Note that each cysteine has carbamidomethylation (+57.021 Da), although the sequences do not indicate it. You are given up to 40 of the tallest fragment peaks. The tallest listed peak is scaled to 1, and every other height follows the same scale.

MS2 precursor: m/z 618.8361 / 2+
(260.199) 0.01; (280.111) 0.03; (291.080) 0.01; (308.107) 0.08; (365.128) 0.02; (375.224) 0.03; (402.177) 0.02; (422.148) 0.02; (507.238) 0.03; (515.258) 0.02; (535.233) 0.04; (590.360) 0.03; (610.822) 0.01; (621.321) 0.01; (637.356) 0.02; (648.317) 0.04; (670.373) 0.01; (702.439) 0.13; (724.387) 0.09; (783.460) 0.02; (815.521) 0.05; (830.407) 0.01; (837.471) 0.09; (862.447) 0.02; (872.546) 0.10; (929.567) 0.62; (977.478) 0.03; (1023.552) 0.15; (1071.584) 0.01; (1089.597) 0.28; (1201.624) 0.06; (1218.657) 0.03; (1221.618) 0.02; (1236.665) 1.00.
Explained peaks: 260.199 = y2 +IK; 375.224 = y3 +D; 702.439 = y5 +IK(hib); 815.521 = y6 +L; 872.546 = y7 +G; 929.567 = y8 +G; 1089.597 = y9 +C; 308.107 = b2 +FC; 365.128 = b3 +G; 422.148 = b4 +G; 535.233 = b5 +L; 648.317 = b6 +I; 862.447 = b7 +K(hib); 977.478 = b8 +D; 1071.584 = y9-18; 280.111 = a2; 507.238 = a5; 1236.665 = prec
Candidate sequences: {"FCGGLIK(hib)DIK": 0.90}
Molecular formula: C56H93N13O16S | Precursor error: -0.6 ppm | Matched intensity: 81% | Bonds covered: 8 of 9 | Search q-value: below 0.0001 | Species: Mus musculus

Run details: The sample material stems from Mus musculus. Conditions of this sample: material: kidney. Proteolytic enzyme: trypsin. MS/MS acquired on timsTOF Pro. Charge deconvolution was applied to those fragments whose charge was readable.